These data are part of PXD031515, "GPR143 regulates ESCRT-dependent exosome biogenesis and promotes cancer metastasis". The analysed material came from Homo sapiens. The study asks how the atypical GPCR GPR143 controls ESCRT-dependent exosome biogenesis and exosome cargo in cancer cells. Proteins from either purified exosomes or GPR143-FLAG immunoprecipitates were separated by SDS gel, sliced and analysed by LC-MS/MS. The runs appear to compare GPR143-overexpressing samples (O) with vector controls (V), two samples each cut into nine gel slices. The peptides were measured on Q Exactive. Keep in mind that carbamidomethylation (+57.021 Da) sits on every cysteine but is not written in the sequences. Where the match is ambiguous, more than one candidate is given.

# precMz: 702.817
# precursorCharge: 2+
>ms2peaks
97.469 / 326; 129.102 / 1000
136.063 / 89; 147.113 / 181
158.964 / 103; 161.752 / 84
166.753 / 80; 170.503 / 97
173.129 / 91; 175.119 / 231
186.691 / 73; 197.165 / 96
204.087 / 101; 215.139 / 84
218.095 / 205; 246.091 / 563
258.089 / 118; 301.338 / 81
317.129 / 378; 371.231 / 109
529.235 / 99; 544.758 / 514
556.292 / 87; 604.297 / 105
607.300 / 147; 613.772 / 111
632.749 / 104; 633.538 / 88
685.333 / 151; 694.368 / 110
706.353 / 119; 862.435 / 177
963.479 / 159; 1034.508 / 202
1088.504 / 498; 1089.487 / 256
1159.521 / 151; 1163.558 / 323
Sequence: no reliable match